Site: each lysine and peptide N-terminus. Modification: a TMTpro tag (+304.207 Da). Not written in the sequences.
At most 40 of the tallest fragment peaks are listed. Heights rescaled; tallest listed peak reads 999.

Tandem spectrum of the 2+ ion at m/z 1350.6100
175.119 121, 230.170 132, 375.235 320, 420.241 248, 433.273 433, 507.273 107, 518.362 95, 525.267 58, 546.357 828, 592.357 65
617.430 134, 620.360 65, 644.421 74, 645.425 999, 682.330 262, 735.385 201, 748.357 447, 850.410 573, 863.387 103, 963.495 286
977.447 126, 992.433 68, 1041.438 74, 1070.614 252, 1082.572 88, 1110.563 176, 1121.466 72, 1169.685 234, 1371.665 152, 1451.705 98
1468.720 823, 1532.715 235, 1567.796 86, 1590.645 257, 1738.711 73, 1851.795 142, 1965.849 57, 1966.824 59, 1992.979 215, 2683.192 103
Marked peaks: y1 (175.119); y3 (375.235); y7 (748.357); y8 (863.387); y9 (992.433); y10 (1121.466); y14 (1590.645); b1 (420.241); b2 (507.273); b3 (620.360); b4 (735.385); b5 (850.410); b6 (963.495); b7 (1110.563); a3 (592.357); a7 (1082.572)
Candidates:
- DSLDDLFPNEEEEDSGNDLSR (near certain, 99%)
Elemental formula: C105[13C]7H171N27[15N]2O48
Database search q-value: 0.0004
From protein: Kinesin light chain 4 (Klc4, Q9DBS5)
Organism: Mus musculus
Measured neutral mass: 2699.205 Da
Order not fixed by the main ion series: P8-E11, S15-D18, L19-S20

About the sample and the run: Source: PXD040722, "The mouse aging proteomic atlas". Species sampled: Mus musculus. The sample: strain: C57BL/6J; genotype: wild type; mixed in run: ages 6, 15, 24 and 30 months. Protease for the digest: trypsin. Acquired on Orbitrap Fusion Lumos.